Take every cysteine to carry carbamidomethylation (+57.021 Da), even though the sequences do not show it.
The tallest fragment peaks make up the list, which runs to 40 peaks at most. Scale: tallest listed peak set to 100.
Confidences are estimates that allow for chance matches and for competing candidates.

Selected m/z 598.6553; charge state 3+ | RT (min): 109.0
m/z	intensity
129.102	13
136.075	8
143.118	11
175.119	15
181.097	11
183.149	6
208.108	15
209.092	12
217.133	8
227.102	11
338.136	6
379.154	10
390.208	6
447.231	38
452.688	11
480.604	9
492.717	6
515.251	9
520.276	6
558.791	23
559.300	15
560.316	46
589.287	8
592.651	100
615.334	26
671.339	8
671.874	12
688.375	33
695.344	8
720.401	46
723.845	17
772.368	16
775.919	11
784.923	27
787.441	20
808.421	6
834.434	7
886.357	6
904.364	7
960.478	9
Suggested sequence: QPEPLLRPESSLGGSAR
How sure: 99%
Chemical formula: C76H128N24O26 | Monoisotopic mass: 1792.9432 Da | Bond coverage: 10 of 16 | Neutral mass: 1792.944 Da
Fragment ions:
- y1+, 175.119
- b2-H2O+, 208.108
- b2-NH3+, 209.092
- internal PE, 227.102
- b3-NH3+, 338.136
- y4+, 390.208
- y5+, 447.231
- y14+++, 480.604
- y11++, 558.791
- y6+, 560.316
- parent-H2O+++, 592.651
- y12++, 615.334
- y13++, 671.874
- y14++, 720.401
- y15-H2O++, 775.919
- y15++, 784.923
- y10+, 960.478

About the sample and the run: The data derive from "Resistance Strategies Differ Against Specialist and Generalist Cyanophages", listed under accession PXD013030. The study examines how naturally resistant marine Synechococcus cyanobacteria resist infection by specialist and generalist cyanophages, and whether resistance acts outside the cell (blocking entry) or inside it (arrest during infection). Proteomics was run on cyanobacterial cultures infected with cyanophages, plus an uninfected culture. The sample: organism: Synechococcus; treatment: cyanophage infection. Protease used: trypsin. Recorded with HCD fragmentation (instrument: Q Exactive).